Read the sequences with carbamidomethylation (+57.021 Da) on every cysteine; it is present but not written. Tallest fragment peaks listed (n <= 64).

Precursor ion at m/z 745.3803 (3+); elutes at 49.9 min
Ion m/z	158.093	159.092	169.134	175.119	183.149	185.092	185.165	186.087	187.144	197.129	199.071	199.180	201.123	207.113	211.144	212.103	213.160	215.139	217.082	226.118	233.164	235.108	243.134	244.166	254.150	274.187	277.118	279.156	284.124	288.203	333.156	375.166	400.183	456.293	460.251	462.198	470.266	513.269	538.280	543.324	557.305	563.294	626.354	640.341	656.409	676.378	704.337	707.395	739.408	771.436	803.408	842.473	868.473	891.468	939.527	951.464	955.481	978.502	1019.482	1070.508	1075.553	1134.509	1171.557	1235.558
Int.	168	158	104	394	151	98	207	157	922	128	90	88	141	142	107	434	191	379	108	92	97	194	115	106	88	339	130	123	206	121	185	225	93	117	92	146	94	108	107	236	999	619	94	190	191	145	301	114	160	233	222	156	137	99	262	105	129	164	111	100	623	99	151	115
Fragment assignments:
175.119: y1 +R
563.294: y4 +PQY
676.378: y5 +I
891.468: y7 +SQ
978.502: y8 +S
1075.553: y9 +P
538.280: y9^2+
186.087: b2 +NA
333.156: b3 +F
462.198: b4 +E
158.093: a2
375.166: int PNY
400.183: int PSSQ
513.269: int PSSQI
Top hit: NAFELPLPNYPSSQIPQYR
ID confidence: firm
Could also be: none close
PTMs: none
Monoisotopic mass: 2233.1168 Da
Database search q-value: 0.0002
Source protein: DUF2971 domain-containing protein (VSAL_I0027, B6ENY0)
Location: 120-138
Organism: Aliivibrio salmonicida
Neutral mass: 2233.119 Da
Likely co-fragmented peptide: TITGASLLELTDSEVM(+15.99)PGEVR, 3+, precursor 745.38. Ions: b2 215.139, y2 274.187, y4 460.251, y5 557.305, y6 704.337, y7 803.408, y9 1019.482, y10 1134.509, y11 1235.558

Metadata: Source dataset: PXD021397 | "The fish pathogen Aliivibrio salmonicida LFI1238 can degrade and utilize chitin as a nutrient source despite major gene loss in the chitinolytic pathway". In terms of species, the sample is from Aliivibrio salmonicida LFI1238. Recorded for this sample: strain: LFI1238; medium: minimal medium with 1% beta-chitin as sole carbon source; time: mid-exponential phase. enzyme=trypsin. Which instrument and fragmentation? Q Exactive and HCD.